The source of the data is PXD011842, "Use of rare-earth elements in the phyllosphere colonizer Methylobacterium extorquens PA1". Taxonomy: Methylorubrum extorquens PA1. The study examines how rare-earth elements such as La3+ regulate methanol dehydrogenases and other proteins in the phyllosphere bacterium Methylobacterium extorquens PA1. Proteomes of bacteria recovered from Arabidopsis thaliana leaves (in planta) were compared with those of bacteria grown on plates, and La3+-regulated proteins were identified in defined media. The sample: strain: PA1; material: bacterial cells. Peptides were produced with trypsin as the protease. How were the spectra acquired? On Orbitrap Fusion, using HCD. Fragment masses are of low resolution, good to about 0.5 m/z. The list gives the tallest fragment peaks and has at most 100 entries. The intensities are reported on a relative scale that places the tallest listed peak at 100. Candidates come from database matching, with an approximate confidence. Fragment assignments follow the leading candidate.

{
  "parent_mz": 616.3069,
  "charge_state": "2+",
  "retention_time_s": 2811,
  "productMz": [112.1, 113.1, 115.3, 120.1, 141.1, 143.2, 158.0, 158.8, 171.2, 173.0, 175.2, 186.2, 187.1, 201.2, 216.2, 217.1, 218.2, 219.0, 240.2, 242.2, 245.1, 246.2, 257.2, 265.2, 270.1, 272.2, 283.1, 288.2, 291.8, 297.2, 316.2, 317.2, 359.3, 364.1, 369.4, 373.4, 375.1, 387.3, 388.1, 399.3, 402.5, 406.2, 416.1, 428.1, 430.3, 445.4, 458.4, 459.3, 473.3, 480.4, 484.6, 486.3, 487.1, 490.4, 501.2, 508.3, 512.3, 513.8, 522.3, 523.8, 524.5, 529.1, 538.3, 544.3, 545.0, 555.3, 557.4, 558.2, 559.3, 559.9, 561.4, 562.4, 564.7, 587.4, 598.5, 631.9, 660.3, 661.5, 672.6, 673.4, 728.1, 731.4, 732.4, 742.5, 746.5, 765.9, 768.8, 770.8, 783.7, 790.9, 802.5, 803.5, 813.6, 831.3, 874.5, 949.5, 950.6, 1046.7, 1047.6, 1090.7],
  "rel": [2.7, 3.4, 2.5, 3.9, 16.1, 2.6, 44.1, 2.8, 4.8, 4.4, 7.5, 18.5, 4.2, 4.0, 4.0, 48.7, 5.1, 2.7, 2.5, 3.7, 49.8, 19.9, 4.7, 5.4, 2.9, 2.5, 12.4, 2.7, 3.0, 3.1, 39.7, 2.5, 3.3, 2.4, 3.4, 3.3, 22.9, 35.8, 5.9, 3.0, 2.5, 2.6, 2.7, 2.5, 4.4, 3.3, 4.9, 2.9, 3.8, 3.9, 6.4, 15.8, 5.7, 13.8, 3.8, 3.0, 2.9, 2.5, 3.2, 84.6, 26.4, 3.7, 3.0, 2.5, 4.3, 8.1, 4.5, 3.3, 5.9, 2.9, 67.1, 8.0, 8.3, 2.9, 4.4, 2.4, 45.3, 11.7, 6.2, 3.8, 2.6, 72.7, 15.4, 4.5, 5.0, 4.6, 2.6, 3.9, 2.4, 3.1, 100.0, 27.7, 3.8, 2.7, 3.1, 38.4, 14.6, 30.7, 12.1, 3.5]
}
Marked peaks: 175.2 y1 +R, 375.1 y3 +EA, 490.4 y4 +D, 561.4 y5 +A, 660.3 y6 +V, 731.4 y7 +A, 802.5 y8 +A, 949.5 y9 +F, 1046.7 y10 +P, 523.8 y10^2, 186.2 b2 +NA, 283.1 b3 +P, 430.3 b4 +F, 501.2 b5 +A, 742.5 b8 +AVA, 265.2 b3-H2O, 555.3 b6-NH3, 158.0 a2, 120.1 imm F, 562.4 y5 M+1, 661.5 y6 M+1, 732.4 y7 M+1, 803.5 y8 M+1, 950.6 y9 M+1, 1047.6 y10 M+1
Peptide: NAPFAAVADEAR
Assignment confidence: almost certain
Mods: none; Formula: C53H82N16O18; Theoretical neutral mass: 1230.5993 Da; Precursor mass error: -0.0 ppm; Explained intensity: 58%; Backbone bonds with an ion: 9 of 11; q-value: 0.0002; Protein: GMP synthase [glutamine-hydrolyzing] (guaA, A0A1S1P2W7); Residues: 158-169; Organism: Methylorubrum extorquens; Observed mass: 1230.599 Da; Order not fixed by the main ion series: N1-A2, E10-A11